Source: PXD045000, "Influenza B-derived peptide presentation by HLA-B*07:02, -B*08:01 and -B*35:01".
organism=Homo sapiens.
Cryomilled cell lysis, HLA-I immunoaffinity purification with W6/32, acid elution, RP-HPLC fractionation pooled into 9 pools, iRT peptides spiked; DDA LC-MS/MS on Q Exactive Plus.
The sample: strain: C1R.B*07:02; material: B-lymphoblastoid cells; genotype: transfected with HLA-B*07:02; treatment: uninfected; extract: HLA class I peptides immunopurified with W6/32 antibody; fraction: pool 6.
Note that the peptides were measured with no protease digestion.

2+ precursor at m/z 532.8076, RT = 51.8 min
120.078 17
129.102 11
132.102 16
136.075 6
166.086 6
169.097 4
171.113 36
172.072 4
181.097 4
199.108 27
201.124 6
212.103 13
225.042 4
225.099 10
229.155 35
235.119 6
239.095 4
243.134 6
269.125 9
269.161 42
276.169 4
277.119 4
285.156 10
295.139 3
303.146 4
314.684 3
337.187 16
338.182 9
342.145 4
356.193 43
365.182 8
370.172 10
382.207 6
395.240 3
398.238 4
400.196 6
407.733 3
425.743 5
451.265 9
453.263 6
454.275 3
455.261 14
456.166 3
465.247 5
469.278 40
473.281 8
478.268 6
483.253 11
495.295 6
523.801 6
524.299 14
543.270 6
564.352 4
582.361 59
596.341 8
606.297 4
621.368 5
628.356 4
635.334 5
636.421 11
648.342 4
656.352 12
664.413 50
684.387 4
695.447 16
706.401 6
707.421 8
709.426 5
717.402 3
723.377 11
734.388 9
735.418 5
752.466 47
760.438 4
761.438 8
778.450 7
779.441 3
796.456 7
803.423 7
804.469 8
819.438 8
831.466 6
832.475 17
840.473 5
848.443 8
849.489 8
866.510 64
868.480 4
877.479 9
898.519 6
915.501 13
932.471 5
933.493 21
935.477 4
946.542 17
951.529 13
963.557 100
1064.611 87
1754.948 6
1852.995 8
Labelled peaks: y1 = 132.102; a2 = 171.113; int(NG) = 172.072; b2-H2O = 181.097; b2 = 199.108; int(LS) = 201.124; int(PN) = 212.103; int(SH) = 225.099; int(PNG) = 269.125; y2 = 269.161; a3 = 285.156; b3-H2O = 295.139; y3-H2O = 338.182; y3 = 356.193; b4 = 370.172; int(PNGL) = 382.207; int(NGLI) = 398.238; y4-H2O = 451.265; a5 = 455.261; b5-H2O = 465.247; y4 = 469.278; y9-H2O++ = 473.281; b5 = 483.253; int(PNGLI) = 495.295; precursor-H2O++ = 523.801; precursor-NH3++ = 524.299; y5-H2O = 564.352; y5 = 582.361; b6 = 596.341; y6 = 695.447; b7 = 709.426; y7 = 752.466; b8-H2O = 778.450; b8 = 796.456; y8-NH3 = 849.489; y8 = 866.510; b9-H2O = 915.501; y9-NH3 = 946.542; y9 = 963.557; precursor = 1064.611
Call: TPNGLILSHL 0.99
Formula: C48H81N13O14 | Intensity explained: 63% | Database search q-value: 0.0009 | Neutral mass: 1063.601 Da | Residues the ladder does not order: none